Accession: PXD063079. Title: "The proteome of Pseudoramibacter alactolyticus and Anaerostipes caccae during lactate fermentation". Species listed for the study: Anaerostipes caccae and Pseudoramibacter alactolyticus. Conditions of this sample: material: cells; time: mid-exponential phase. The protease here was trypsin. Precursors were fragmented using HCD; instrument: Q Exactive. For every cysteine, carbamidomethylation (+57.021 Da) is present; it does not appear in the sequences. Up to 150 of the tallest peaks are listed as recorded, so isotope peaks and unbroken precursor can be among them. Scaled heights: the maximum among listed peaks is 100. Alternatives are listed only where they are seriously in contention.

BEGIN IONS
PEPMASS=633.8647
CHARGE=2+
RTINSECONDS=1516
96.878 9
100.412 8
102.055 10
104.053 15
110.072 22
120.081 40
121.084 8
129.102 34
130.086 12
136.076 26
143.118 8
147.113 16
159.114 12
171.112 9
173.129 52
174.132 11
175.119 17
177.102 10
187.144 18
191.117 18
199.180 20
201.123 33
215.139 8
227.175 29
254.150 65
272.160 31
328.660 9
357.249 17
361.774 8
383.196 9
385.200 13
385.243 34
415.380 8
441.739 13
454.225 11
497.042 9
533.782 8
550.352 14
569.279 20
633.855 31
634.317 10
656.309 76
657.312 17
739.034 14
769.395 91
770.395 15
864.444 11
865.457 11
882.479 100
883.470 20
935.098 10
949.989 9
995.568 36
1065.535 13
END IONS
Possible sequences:
- ASLILISHQER [99%]
Mods: none
Mass error: +4.5 ppm
Explained intensity: 63%
Cleavages seen: 6 of 10
Organism: Anaerostipes caccae
Annotated peaks: 102.055 is imm(E); 110.072 is imm(H); 173.129 is int. SL-28; 174.132 is int. SL-28 isotope; 175.119 is y1; 199.180 is int. LI-28; 201.123 is int. SL; 227.175 is int. LI; 254.150 is b3-18; 272.160 is b3; 328.660 is y5^2; 357.249 is a4; 385.200 is y6^2; 385.243 is b4; 441.739 is y7^2; 569.279 is y4; 656.309 is y5; 657.312 is y5 isotope; 769.395 is y6; 770.395 is y6 isotope; 865.457 is y7-17; 882.479 is y7; 995.568 is y8